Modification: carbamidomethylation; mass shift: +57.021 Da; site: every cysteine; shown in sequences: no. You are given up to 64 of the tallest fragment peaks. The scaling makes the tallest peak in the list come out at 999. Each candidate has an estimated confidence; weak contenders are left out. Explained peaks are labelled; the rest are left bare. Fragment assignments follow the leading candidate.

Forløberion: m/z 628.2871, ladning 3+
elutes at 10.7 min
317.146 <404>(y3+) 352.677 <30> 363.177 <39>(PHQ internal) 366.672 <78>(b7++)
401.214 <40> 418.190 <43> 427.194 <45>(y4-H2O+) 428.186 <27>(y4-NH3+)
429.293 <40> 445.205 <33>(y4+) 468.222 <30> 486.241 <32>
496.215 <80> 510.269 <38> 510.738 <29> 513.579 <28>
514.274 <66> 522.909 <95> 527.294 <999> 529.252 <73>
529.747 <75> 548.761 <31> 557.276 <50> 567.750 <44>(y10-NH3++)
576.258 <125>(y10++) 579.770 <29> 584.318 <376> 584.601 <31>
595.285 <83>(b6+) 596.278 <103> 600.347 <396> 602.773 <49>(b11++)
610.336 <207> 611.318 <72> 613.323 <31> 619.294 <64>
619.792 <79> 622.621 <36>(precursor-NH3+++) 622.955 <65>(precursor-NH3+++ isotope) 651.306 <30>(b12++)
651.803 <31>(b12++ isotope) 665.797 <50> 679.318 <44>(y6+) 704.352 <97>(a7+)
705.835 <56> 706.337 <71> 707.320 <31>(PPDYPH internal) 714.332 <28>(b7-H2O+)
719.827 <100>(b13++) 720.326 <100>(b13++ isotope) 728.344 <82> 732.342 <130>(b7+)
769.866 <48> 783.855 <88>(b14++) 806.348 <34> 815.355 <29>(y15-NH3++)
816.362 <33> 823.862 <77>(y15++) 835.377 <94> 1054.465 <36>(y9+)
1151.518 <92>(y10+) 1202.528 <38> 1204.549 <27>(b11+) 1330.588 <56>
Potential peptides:
#1 HVTGEAHPPDYPHQPSN	99%
Calculated mass: 1881.8394 Da; Precursor error: +0.0 ppm; Cleavages seen: 8 of 16; Protein match: Methylenetetrahydrofolate--tRNA-(uracil-5-)-methyltransferase TrmFO (trmFO, Q9S449); Position in protein: 388-404; Taxon: Myxococcus xanthus; Neutral mass: 1881.839 Da

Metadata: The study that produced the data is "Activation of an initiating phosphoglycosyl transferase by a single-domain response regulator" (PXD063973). Material from Myxococcus xanthus DK 1622 was analysed. Recorded for this sample: strain: DK1622 background; material: cells. Proteins were subjected to digestion with trypsin. Instrument and fragmentation method: Orbitrap Exploris 480, HCD.